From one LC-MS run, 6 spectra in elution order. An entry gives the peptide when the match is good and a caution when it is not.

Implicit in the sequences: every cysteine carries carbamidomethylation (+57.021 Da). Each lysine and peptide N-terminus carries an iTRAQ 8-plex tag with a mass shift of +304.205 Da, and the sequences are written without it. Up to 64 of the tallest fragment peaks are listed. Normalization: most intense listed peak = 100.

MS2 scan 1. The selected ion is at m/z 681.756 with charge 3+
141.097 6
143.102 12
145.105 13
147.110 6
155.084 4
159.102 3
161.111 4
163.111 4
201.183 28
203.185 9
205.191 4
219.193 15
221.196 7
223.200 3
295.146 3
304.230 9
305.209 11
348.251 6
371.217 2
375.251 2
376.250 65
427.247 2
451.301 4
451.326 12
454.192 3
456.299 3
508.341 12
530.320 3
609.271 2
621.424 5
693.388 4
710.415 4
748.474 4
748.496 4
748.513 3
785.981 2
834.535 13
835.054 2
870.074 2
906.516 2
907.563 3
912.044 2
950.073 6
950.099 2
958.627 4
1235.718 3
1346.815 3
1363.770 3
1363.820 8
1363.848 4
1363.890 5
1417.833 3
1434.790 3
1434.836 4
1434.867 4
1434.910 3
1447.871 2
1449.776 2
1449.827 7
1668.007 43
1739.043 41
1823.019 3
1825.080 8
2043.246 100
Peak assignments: 348.251 a1 | 376.250 b1 | 451.326 y1 | 530.320 b3 | 748.474 y12-H2O²⁺ | 748.496 y4 | 785.981 y13²⁺ | 958.627 y6 | 1668.007 y14 | 2043.246 prec
Peptide call: APGASAAVRPLPSLK, high, 90%
Matched intensity: 43%

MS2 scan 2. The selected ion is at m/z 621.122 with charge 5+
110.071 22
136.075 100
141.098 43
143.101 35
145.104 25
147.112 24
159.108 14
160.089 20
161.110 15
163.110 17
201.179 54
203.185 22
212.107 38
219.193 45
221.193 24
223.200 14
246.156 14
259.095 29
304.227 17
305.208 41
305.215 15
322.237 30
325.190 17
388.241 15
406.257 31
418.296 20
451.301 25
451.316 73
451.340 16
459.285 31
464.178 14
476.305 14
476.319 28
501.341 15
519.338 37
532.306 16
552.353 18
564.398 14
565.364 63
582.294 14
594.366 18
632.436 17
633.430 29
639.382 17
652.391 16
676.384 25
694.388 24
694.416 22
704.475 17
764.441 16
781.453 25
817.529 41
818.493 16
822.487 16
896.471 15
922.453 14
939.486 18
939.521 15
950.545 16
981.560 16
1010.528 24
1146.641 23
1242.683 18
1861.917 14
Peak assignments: no assignments
Peptide call: unknown

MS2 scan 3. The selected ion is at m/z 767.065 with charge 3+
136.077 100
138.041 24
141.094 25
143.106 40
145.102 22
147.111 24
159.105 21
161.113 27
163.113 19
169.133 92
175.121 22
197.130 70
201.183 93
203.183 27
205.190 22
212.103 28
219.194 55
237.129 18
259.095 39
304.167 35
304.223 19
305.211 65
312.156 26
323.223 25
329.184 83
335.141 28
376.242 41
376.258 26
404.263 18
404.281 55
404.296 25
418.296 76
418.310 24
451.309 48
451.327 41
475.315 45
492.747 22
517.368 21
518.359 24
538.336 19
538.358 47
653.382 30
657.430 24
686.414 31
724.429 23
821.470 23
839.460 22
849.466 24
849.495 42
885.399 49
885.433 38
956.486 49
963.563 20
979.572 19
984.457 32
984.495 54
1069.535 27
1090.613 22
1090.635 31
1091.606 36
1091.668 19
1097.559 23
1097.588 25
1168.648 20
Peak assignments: no assignments
Peptide call: no confident match

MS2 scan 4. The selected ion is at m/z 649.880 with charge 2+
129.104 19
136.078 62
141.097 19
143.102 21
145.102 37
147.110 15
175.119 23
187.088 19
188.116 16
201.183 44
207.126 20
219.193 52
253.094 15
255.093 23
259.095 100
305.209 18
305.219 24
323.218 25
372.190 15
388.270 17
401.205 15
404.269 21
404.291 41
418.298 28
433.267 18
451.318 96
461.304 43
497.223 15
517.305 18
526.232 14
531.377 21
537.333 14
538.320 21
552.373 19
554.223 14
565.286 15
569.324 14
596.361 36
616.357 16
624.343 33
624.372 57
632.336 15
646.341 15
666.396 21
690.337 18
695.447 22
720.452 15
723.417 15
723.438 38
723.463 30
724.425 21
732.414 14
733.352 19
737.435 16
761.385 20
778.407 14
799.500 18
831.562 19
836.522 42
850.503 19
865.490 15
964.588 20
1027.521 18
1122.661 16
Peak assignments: no assignments
Peptide call: no reliable match

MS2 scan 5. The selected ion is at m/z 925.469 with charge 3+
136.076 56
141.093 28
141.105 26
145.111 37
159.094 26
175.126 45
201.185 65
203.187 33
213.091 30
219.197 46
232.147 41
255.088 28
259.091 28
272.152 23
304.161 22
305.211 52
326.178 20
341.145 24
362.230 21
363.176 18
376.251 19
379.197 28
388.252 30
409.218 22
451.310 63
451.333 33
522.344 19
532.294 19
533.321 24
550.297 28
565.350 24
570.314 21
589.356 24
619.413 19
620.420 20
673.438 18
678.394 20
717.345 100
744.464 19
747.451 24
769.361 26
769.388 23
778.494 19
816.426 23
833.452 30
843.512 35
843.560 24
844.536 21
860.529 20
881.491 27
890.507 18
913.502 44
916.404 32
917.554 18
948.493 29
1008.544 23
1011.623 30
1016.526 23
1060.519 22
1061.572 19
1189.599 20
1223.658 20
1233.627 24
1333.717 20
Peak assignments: no assignments
Peptide call: unidentified

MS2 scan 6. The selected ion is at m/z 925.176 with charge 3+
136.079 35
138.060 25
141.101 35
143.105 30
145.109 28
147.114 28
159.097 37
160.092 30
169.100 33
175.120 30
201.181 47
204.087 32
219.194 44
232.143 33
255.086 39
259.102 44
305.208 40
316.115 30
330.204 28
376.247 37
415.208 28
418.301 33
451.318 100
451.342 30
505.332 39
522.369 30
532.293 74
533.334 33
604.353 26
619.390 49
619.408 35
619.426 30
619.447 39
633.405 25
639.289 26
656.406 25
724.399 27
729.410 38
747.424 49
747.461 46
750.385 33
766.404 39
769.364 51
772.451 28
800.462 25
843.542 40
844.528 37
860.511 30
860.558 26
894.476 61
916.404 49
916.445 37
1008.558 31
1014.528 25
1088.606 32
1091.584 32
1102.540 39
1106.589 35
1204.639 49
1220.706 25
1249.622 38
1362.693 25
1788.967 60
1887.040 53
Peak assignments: no assignments
Peptide call: unidentified

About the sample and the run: The sample originates from Arachis hypogaea. Experimental condition: run type: fraction series; material: shell; extract: high-pH reversed-phase peptide fraction; itraq channels: mixed treatment conditions. Enzyme used for proteolysis: trypsin. Recorded on TripleTOF 5600.